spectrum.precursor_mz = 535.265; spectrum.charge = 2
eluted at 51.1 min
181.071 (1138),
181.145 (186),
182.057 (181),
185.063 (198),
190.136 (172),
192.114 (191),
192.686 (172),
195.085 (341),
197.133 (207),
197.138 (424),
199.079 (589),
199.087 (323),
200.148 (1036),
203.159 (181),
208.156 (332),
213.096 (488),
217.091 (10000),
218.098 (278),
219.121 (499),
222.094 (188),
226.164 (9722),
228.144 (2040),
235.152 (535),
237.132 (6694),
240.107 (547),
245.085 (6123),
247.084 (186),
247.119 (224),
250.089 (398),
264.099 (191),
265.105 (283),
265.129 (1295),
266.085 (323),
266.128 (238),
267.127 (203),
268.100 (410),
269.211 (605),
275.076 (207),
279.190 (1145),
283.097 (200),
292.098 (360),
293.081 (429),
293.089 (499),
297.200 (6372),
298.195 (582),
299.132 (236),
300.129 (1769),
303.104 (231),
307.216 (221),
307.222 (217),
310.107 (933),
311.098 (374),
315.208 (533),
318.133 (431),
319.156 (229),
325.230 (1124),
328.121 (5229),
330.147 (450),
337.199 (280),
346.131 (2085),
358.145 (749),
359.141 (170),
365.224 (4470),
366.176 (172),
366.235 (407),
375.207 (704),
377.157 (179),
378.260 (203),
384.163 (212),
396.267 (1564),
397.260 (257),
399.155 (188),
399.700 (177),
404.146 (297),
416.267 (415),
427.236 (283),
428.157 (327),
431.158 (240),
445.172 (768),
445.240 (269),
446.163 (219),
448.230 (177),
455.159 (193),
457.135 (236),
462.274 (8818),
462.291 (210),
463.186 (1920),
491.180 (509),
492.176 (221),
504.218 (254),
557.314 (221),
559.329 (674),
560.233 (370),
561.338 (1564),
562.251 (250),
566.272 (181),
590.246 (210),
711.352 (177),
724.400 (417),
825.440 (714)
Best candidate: DETYVPKAF
Confidence: secure, 99%
Molecular formula: C50H72N10O16
Calculated mass: 1068.5128 Da
Bond coverage: 5 of 8
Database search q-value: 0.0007
Neutral mass: 1068.515 Da
Order taken from the database: D1-E2, K7-F9
Peak identities: 365.224 y3 +KAF; 462.274 y4 +P; 561.338 y5 +V; 724.400 y6 +Y; 825.440 y7 +T; 346.131 b3 +DET; 445.240 y4-NH3; 491.180 b4-H2O; 590.246 b5-H2O; 318.133 a3

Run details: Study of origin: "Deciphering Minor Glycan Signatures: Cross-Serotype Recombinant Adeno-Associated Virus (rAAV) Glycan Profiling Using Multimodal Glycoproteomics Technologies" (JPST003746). Recorded for this sample: organism: adeno-associated virus (recombinant vector); strain: AAV serotype 5; material: purified recombinant AAV vector preparation. Proteolysis was carried out with Asp-N. The spectra were recorded on timsTOF fleX MALDI-2.